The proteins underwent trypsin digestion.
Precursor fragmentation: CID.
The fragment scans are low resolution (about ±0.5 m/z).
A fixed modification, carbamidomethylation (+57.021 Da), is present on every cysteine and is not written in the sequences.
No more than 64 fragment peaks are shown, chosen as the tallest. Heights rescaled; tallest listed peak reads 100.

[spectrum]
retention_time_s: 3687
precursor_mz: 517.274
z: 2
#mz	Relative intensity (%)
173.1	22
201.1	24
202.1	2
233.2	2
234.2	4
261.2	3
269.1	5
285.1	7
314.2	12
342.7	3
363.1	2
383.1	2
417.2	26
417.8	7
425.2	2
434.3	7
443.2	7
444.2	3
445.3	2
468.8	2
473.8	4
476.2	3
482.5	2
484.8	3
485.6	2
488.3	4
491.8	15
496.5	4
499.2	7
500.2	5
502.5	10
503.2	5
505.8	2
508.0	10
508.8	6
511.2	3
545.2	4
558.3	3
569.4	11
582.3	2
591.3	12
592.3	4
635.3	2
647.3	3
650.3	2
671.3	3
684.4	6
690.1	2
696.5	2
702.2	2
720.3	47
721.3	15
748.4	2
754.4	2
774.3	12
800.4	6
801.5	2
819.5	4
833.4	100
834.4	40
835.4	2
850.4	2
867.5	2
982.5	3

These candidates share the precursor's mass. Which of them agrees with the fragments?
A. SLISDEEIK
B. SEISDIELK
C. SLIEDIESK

SLIEDIESK (C). b and y ions matched to peaks: 7 for A, 4 for B and 14 for C.

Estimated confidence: secure
Explained peaks:
234.2,y2+ +SK
363.1,y3+ +E
476.2,y4+ +I
591.3,y5+ +D
720.3,y6+ +E
833.4,y7+ +I
417.2,y7++
473.8,y8++ +L
201.1,b2+ +SL
314.2,b3+ +I
443.2,b4+ +E
558.3,b5+ +D
671.3,b6+ +I
800.4,b7+ +E
702.2,y6-H2O+
425.2,b4-H2O+
173.1,a2+
508.0,precursor-H2O++
592.3,y5+ iso1
721.3,y6+ iso1
801.5,b7+ iso1
834.4,y7+ iso1